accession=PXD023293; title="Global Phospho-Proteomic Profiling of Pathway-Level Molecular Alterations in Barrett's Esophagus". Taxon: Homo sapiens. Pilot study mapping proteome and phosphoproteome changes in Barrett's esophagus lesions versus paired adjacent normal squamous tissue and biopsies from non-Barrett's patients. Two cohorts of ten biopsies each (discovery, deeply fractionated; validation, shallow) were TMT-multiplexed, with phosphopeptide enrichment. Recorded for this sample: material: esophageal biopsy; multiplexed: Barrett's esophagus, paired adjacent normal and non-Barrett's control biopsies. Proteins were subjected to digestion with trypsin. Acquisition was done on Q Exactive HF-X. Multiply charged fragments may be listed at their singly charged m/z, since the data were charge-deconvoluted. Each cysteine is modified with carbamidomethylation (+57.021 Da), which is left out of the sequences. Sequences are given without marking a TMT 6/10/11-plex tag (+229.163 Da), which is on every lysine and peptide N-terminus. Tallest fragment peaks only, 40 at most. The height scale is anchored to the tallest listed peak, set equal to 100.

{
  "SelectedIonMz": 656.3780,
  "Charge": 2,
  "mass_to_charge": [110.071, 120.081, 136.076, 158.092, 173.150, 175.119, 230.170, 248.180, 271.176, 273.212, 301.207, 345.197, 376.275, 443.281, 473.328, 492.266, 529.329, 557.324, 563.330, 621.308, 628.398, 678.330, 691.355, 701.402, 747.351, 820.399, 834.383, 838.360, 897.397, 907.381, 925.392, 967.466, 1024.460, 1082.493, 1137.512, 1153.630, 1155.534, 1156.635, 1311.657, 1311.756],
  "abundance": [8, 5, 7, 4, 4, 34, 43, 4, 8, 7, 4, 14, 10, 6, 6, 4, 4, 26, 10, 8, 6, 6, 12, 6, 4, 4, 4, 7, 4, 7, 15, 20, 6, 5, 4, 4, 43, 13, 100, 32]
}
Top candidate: AFQCLSK
P(correct): 0.50
Alternative assignments: QCRRLGHR (confidence 0.05)
Neutral mass: 1310.741 Da
Explained peaks, taking the likeliest candidate:
230.17,cleaved tag
1311.76,parent+
376.28,y1+
273.21,a1+
120.08,imm. F
301.21,b1+